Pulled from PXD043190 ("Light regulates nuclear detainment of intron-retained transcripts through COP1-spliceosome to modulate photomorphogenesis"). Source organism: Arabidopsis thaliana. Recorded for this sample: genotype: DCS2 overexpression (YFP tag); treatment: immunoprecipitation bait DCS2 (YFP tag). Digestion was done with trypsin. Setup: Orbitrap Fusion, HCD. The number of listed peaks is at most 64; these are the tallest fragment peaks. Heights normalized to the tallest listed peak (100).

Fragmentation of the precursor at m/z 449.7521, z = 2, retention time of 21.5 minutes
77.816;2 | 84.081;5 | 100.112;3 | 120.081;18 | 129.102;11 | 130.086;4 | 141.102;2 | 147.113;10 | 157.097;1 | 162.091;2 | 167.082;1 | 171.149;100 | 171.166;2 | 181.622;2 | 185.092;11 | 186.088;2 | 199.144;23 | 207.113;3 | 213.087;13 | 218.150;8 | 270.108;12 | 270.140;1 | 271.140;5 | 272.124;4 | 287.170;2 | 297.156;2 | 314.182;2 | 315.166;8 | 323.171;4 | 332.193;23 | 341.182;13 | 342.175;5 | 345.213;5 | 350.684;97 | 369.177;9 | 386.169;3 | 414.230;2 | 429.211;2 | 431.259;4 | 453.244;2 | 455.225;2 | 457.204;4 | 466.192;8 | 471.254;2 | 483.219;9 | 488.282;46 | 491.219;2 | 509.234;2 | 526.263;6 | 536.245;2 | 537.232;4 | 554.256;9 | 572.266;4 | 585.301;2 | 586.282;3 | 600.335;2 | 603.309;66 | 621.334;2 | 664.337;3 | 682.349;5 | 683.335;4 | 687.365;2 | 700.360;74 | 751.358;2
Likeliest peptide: VVPDGVNAK (confidence 99%)
Modifications: none
Calculated mass: 897.4920 Da
Bond coverage: 7 of 8
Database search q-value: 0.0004
Stretches of unproven order: none
Annotated peaks:
- imm. K-NH3, 84.081
- y_1-H2O, 129.102
- y_1-NH3, 130.086
- y_1, 147.113
- int GV, 157.097
- a_2, 171.149
- int PD-CO, 185.092
- int NA, 186.088
- b_2, 199.144
- int PD, 213.087
- y_2, 218.150
- int PDG, 270.108
- int GVN, 271.140
- int DGV, 272.124
- y_3-H2O, 314.182
- y_3-NH3, 315.166
- y_3, 332.193
- int GVNA, 342.175
- y_7²⁺, 350.684
- int VPDG, 369.177
- int DGVN, 386.169
- y_4-NH3, 414.230
- y_4, 431.259
- y_5-NH3, 471.254
- int PDGVN, 483.219
- y_5, 488.282
- int PDGVNA, 554.256
- y_6-H2O, 585.301
- y_6-NH3, 586.282
- y_6, 603.309
- y_7-H2O, 682.349
- y_7-NH3, 683.335
- y_7, 700.360